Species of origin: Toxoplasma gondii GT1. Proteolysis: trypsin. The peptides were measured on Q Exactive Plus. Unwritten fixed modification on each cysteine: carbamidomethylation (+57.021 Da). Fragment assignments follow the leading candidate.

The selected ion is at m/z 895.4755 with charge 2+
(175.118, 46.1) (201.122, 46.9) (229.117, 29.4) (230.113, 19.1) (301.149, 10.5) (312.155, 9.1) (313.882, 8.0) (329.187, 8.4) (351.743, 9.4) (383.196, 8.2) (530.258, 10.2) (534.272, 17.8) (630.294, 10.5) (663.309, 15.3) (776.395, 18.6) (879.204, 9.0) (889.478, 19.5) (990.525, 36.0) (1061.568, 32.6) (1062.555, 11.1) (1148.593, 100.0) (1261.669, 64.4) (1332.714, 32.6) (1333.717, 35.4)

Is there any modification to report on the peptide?
None to report.

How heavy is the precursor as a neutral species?
1788.936 Da, obtained as 2 × (m/z − 1.00728).

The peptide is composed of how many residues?
It has 16 residues.

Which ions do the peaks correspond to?
175.12 = y1 +R, 534.27 = y4 +MLD, 663.31 = y5 +E, 776.40 = y6 +L, 889.48 = y7 +L, 990.53 = y8 +T, 1061.57 = y9 +A, 1148.59 = y10 +S, 1261.67 = y11 +L, 1332.71 = y12 +A, 229.12 = b2 +DL, 312.16 = b3-H2O, 201.12 = a2, 230.11 = int(TQ), 301.15 = int(TQA), 1333.72 = y12 13C

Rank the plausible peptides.
DLTQALSATLLEMLDR (99%)

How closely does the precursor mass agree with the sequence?
Theoretical m/z 895.4719; mass error +4.1 ppm.